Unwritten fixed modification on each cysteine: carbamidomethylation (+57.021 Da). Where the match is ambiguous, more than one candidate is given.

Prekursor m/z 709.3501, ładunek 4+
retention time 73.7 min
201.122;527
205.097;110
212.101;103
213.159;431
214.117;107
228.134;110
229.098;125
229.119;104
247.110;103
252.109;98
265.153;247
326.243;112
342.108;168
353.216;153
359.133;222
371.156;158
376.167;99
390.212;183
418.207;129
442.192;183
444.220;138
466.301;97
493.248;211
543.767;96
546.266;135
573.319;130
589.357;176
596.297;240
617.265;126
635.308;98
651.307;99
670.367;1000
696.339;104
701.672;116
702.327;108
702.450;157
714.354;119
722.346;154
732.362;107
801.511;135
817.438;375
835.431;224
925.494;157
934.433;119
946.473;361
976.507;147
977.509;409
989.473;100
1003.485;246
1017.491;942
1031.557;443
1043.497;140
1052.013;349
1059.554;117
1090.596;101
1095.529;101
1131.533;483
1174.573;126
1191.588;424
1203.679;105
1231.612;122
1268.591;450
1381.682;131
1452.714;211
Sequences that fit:
* GFGGVQVSPPNENVAIHNPFRPWWE [0.99]
Formula: C132H184N36O35; Calculated monoisotopic mass: 2833.3725 Da; Precursor mass error: -0.4 ppm; Share of listed intensity explained: 32%; Backbone bonds with an ion: 12 of 24; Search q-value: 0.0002; Measured neutral mass: 2833.371 Da; Termini: one end was not made by the enzyme
Explained peaks:
205.097 b(2)
214.117 internal-GGV
390.212 a(5)
418.207 b(5)
546.266 b(6)
617.265 y(4)
651.307 internal-PPNENV
701.672 y(17)(3+)
714.354 b(8)-H2O
732.362 b(8)
1003.485 y(16)(2+)
1017.491 y(7)
1043.497 y(17)-NH3(2+)
1052.013 y(17)(2+)
1095.529 y(18)(2+)
1131.533 y(8)
1268.591 y(9)
1381.682 y(10)
1452.714 y(11)

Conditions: The sample derives from Homo sapiens. Conditions of this sample: material: saliva. The sample was digested using trypsin. Instrument: Q Exactive, HCD.